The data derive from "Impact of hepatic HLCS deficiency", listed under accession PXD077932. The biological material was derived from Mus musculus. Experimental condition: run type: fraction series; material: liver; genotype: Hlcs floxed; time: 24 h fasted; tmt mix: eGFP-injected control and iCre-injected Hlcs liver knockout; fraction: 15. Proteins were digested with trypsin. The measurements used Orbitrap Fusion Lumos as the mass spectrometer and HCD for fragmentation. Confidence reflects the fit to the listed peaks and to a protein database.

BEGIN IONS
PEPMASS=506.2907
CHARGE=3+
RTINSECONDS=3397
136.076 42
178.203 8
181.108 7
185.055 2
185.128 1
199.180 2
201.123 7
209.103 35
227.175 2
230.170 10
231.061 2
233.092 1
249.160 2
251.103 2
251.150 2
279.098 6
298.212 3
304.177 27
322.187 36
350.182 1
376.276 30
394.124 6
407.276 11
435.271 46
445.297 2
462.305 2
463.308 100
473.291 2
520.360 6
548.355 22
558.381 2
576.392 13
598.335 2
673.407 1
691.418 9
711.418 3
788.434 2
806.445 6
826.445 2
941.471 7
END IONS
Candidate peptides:
  HALIIYDDLSK[TMT6plex]: 0.99
PTMs: a TMT 6/10/11-plex tag on K11
Chemical formula: C67[13C]4H114N15[15N]O20
Calculated mass: 1515.8500 Da
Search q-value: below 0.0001
Precursor neutral mass: 1515.850 Da
Residues whose order the peaks leave open: H1-A2
Assigned peaks: 136.076 (imm(Y)), 181.108 (a2), 185.128 (int. AL), 199.180 (int. LI-28), 201.123 (int. LS), 209.103 (b2), 227.175 (int. LI), 230.170 (whole tag), 231.061 (int. DD), 251.103 (int. YD-28), 279.098 (int. YD), 298.212 (int. ALI), 304.177 (b3-18), 322.187 (b3), 376.276 (y1), 394.124 (int. YDD), 407.276 (a4), 435.271 (b4), 445.297 (y2-18), 463.308 (y2), 520.360 (a5), 548.355 (b5), 558.381 (y3-18), 576.392 (y3), 673.407 (y4-18), 691.418 (y4), 711.418 (b6), 788.434 (y5-18), 806.445 (y5), 826.445 (b7), 941.471 (b8)